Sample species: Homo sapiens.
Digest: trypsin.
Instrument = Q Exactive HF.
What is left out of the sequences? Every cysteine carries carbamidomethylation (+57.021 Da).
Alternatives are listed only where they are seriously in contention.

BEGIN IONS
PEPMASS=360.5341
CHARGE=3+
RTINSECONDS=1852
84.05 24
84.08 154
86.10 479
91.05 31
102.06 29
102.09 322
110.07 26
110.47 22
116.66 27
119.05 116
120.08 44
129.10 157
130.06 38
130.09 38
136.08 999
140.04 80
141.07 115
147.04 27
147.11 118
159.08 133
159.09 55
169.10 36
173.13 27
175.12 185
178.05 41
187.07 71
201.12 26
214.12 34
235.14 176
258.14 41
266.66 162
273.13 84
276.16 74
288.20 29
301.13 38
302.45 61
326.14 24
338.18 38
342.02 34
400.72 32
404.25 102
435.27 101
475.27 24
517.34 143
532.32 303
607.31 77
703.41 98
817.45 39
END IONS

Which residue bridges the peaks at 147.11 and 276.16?
For a gap of 129.05, the match is glutamate (E), with residue mass 129.04.

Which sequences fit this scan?
YVNWIKEK (prob. 99%)

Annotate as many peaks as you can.
84.05: imm. E-H2O | 84.08: imm. K-NH3 | 86.10: imm. L/I | 102.06: imm. E | 129.10: y1-H2O | 130.09: y1-NH3 | 136.08: imm. Y | 147.11: y1 | 159.09: imm. W | 214.12: int VN | 235.14: a2 | 258.14: y2-H2O | 273.13: int NW-CO | 276.16: y2 | 301.13: int NW | 400.72: y6-NH3 2+ | 404.25: y3 | 517.34: y4 | 703.41: y5 | 817.45: y6

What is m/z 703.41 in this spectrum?
The annotation at m/z 703.41 is y5, which stands for the last 5 residues (WIKEK), charge 1+.

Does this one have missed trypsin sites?
1 (after K6).